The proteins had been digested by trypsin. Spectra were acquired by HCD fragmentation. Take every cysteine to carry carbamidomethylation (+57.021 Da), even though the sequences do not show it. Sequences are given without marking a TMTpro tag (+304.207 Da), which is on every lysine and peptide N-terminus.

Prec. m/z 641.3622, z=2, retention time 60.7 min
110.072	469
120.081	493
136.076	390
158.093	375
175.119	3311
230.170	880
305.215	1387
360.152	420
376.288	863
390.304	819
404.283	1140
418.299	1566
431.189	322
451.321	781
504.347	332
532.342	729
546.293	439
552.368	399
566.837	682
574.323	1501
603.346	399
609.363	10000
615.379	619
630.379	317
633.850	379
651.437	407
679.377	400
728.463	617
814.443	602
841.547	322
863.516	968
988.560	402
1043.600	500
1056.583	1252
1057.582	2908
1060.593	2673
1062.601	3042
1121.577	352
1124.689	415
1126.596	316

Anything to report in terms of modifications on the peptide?
The answer is yes: oxidation on M3.

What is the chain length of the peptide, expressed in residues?
Peptide length = 8 residues.

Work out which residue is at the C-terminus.
Residue: arginine (R).

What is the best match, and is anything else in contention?
VQM(ox)LLSDR, probability 0.99

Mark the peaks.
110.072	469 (unassigned)
120.081	493 (unassigned)
136.076	390 (unassigned)
158.093	375 (y1-NH3)
175.119	3311 (y1)
230.170	880 (unassigned)
305.215	1387 (tag ion)
360.152	420 (y3-NH3)
376.288	863 (a1)
390.304	819 (unassigned)
404.283	1140 (b1)
418.299	1566 (unassigned)
431.189	322 (unassigned)
451.321	781 (unassigned)
504.347	332 (a2)
532.342	729 (b2)
546.293	439 (unassigned)
552.368	399 (unassigned)
566.837	682 (unassigned)
574.323	1501 (unassigned)
603.346	399 (y5)
609.363	10000 (precursor-CH4SO^2)
615.379	619 (b3-CH4SO)
630.379	317 (unassigned)
633.850	379 (unassigned)
651.437	407 (unassigned)
679.377	400 (b3)
728.463	617 (b4-CH4SO)
814.443	602 (y7-CH4SO)
841.547	322 (b5-CH4SO)
863.516	968 (unassigned)
988.560	402 (unassigned)
1043.600	500 (b7-CH4SO)
1056.583	1252 (unassigned)
1057.582	2908 (unassigned)
1060.593	2673 (unassigned)
1062.601	3042 (unassigned)
1121.577	352 (unassigned)
1124.689	415 (unassigned)
1126.596	316 (unassigned)

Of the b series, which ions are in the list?
b1, b2 and b3.